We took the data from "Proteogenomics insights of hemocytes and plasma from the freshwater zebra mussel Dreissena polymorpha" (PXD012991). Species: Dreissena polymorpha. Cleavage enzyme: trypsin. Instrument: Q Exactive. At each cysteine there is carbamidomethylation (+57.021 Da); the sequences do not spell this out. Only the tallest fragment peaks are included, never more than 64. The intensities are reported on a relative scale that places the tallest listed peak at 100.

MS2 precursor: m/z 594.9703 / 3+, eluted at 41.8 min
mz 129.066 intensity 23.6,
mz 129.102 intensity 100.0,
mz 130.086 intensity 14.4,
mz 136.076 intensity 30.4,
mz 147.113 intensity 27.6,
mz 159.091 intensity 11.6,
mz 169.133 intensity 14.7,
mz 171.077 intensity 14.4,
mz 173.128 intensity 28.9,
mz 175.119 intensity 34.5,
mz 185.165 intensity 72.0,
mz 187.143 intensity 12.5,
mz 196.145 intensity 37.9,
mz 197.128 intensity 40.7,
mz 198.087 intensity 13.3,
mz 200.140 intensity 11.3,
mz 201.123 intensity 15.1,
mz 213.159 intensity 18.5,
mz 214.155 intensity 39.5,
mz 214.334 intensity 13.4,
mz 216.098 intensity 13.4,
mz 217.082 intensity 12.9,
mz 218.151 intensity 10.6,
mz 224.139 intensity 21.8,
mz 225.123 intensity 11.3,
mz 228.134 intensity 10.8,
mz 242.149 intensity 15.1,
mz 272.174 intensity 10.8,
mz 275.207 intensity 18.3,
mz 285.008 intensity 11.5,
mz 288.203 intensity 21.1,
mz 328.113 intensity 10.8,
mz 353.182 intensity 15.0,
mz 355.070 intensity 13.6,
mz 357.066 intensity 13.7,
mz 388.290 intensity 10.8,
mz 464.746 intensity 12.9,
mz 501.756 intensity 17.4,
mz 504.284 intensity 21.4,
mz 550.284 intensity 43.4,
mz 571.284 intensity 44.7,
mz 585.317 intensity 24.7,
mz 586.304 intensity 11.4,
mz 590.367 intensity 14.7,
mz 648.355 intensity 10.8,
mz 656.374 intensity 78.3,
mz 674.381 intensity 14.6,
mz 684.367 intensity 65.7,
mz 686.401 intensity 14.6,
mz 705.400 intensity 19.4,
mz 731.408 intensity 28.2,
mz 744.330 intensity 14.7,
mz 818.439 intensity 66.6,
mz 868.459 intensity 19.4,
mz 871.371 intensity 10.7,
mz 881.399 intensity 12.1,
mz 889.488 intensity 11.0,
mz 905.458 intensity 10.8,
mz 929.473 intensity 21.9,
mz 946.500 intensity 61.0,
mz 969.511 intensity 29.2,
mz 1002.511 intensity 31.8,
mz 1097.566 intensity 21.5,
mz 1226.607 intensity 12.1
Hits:
- IVQSEEGATYDAMLKK 99%
PTMs: none
Molecular formula: C77H127N19O27S
Mass error: +1.2 ppm
Share of listed intensity explained: 26%
Backbone bonds with an ion: 10 of 15
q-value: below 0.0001
Taxon: Dreissena polymorpha
Measured neutral mass: 1781.889 Da
Stretches of unproven order: I1-V2, Q3-E5, G7-A8, A12-M13
Peak assignments: 129.102 (y_1-H2O), 130.086 (y_1-NH3), 136.076 (immonium Y), 147.113 (y_1), 185.165 (a_2), 213.159 (b_2), 275.207 (y_2), 388.290 (y_3), 590.367 (y_5), 705.400 (y_6), 868.459 (y_7), 969.511 (y_8), 1097.566 (y_10), 1226.607 (y_11)
Probable co-eluting peptide: EREVGIPPEQSLETAK (3+), giving 218.151 (y_2), 571.284 (b_5), 648.355 (y_6), 684.367 (b_6), 905.458 (y_8), 1002.511 (y_9)